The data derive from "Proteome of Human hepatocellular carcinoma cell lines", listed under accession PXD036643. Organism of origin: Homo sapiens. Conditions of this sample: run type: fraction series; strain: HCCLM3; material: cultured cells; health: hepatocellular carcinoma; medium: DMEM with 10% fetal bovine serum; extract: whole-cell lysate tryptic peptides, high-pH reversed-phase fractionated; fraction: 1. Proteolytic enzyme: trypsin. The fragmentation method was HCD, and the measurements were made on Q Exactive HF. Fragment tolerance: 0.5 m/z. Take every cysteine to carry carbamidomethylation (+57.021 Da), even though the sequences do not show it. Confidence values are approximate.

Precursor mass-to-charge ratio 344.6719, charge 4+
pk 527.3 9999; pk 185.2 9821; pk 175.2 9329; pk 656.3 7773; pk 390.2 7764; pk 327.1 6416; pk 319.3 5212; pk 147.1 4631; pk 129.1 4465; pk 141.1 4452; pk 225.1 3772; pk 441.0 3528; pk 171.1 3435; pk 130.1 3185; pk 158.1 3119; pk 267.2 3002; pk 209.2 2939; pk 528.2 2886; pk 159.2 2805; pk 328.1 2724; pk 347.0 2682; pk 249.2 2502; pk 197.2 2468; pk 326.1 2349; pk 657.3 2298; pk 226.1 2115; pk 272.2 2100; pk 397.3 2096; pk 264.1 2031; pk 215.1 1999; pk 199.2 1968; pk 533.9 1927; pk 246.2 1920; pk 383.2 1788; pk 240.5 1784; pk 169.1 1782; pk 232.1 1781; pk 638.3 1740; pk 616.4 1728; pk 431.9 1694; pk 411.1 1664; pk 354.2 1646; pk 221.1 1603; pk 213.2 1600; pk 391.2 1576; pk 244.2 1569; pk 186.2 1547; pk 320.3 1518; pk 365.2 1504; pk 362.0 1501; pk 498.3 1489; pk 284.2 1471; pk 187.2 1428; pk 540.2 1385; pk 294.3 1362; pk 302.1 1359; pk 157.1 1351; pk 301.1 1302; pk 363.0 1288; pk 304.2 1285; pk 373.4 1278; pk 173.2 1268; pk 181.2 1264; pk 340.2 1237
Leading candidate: VLPADSHEHASGR 99%
Calculated mass: 1374.6640 Da
Mass error: -4.0 ppm
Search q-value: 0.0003
Protein: Patatin-like phospholipase domain-containing protein 2 (PNPLA2, Q96AD5)
Protein positions: 101-113
Peak labels:
y1	175.2
a2	185.2
b2	213.2
y2-NH3	215.1
y2	232.1
y3-NH3	302.1
y3	319.3
y4	390.2
y4 13C	391.2
y7 2+	397.3
y8 2+	441.0
y9 2+	498.3
y5	527.3
y5 13C	528.2
y10 2+	533.9
y6	656.3
y6 13C	657.3